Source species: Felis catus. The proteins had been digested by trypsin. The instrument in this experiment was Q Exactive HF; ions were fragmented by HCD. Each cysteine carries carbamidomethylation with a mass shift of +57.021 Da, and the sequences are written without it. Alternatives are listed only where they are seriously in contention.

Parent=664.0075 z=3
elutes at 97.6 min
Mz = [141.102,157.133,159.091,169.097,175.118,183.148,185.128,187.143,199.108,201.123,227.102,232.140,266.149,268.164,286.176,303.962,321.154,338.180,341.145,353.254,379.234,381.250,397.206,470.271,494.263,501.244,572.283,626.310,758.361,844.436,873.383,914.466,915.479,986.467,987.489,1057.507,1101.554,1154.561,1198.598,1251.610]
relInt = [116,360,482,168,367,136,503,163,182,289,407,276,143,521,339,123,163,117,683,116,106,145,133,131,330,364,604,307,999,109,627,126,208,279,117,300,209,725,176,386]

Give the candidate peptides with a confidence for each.
- LATLPENPPAIDWAYYR (confidence 0.99)

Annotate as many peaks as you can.
- 175.118: y1
- 338.180: y2
- 501.244: y3
- 572.283: y4
- 758.361: y5
- 873.383: y6
- 986.467: y7
- 1057.507: y8
- 1154.561: y9
- 1251.610: y10
- 626.310: y10++
- 185.128: b2
- 286.176: b3
- 321.154: y2-NH3
- 268.164: b3-H2O
- 381.250: b4-H2O
- 157.133: a2
- 141.102: internal PA-CO
- 169.097: internal PA
- 199.108: internal PE-CO
- 227.102: internal PE
- 266.149: internal PPA
- 341.145: internal PEN
- 379.234: internal PPAI
- 397.206: internal PAID
- 494.263: internal PPAID
- 159.091: immonium W